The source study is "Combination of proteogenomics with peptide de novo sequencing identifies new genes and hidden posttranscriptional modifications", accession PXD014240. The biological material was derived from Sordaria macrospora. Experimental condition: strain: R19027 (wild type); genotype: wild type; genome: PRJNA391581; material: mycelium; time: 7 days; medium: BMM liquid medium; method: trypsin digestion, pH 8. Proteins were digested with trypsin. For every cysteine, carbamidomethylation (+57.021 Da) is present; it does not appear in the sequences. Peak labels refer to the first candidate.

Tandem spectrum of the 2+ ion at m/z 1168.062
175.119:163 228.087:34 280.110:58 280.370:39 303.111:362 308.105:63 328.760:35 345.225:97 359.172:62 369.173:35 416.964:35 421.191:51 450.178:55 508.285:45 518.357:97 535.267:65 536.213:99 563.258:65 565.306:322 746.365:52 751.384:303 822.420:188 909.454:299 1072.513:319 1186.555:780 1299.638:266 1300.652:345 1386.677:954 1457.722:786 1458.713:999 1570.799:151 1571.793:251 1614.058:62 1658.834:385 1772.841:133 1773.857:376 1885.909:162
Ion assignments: 175.119 -> y1; 345.225 -> y3; 508.285 -> y4; 565.306 -> y5; 751.384 -> y6; 822.420 -> y7; 909.454 -> y8; 1072.513 -> y9; 1186.555 -> y10; 1299.638 -> y11; 1386.677 -> y12; 1457.722 -> y13; 1570.799 -> y14; 1772.841 -> y16; 1885.909 -> y17; 303.111 -> b3; 450.178 -> b4; 563.258 -> b5; 535.267 -> a5; 280.110 -> int. CF-28; 308.105 -> int. CF; 421.191 -> int. CFL; 536.213 -> int. CFLD; 1300.652 -> y11+i; 1458.713 -> y13+i; 1571.793 -> y14+i
Sequences that fit:
#1 AACFLDSLASLNYSAWGYGLR	0.99
Formula: C106H155N27O31S; Calculated mass: 2334.1103 Da; Cleavages seen: 16 of 20; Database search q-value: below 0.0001; Protein match: Alpha-1,4 glucan phosphorylase (SMACR_09126, A0A8S8ZGG3); Location: 193-213; Protein's organism: Sordaria macrospora; Observed mass: 2334.109 Da; Termini: one end was not made by the enzyme